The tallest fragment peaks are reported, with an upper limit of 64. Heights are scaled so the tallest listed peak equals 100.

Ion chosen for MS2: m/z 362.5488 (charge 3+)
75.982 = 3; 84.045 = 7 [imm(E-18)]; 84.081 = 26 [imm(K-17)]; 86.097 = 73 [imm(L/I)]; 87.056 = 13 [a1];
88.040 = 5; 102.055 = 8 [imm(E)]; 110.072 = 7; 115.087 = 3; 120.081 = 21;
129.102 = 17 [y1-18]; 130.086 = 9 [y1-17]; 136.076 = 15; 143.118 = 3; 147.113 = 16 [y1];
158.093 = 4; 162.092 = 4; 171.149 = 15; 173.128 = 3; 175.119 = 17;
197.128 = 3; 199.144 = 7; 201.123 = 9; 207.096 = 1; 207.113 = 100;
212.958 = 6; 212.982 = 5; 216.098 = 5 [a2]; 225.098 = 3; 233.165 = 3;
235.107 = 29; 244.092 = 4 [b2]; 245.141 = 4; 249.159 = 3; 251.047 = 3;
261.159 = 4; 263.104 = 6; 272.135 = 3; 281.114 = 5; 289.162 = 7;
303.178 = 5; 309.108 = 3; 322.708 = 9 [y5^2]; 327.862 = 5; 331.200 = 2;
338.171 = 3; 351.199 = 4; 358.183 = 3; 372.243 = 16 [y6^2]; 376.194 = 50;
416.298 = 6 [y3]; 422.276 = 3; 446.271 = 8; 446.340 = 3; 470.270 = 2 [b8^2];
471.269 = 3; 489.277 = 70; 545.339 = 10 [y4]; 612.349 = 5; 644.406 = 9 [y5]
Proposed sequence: NEVVVELRK
Reliability: 0.99
Close rivals: none close
Mods: none
Molecular formula: C47H84N14O15
Calculated mass: 1084.6241 Da
Explained intensity: 33%
Cleavages seen: 6 of 8
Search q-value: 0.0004

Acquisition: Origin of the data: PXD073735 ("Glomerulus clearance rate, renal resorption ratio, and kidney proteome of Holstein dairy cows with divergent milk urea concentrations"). Sample: Bos taurus. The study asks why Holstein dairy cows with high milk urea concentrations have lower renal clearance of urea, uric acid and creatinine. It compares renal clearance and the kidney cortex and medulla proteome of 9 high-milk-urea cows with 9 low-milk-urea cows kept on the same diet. Sample conditions: strain: German Holstein; material: kidney cortex and medulla; medium: total mixed ration, 15% crude protein. Enzymatic digestion was performed using trypsin. The instrument in this experiment was Q Exactive HF.